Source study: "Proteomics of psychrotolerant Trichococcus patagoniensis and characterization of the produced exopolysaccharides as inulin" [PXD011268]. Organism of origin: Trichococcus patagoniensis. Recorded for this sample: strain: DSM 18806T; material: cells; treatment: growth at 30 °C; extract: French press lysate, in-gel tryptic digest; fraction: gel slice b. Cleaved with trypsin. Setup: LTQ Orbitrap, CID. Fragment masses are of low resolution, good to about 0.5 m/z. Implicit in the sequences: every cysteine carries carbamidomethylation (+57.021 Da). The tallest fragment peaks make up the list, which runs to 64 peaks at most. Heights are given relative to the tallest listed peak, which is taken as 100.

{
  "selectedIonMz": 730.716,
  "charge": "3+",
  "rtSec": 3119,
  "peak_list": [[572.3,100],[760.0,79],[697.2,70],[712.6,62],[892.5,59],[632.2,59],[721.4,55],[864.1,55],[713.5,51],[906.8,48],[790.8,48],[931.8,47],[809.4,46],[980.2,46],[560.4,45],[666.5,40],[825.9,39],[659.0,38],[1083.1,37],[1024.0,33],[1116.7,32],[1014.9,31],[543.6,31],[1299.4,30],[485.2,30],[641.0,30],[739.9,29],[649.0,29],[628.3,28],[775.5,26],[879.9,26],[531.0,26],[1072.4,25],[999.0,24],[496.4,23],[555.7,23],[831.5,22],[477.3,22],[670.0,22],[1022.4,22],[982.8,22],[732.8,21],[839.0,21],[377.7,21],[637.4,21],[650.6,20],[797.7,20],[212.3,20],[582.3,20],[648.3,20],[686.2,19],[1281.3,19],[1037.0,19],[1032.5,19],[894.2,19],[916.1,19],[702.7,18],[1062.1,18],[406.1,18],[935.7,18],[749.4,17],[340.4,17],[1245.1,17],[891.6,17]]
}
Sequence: NLVSVAQEIEDTYGVPITNK, probability 0.90
Molecular formula: C96H156N24O34
Calculated monoisotopic mass: 2189.1216 Da
Share of listed intensity explained: 17%
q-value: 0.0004
From protein: UPF0210 protein C8U37_111108 (C8U37_111108, A0A2T5IJL5)
Protein's organism: Trichococcus patagoniensis
Residues whose order the peaks leave open: N1-Q7, E8-T12, Y13-G14, P16-N19
Marked peaks:
- y5, 572.3
- b14²⁺, 760.0
- b12, 1299.4
- a5, 485.2
- y13²⁺, 739.9
- y16-H2O²⁺, 879.9
- b19²⁺, 1022.4
- b12²⁺, 650.6
- y8, 891.6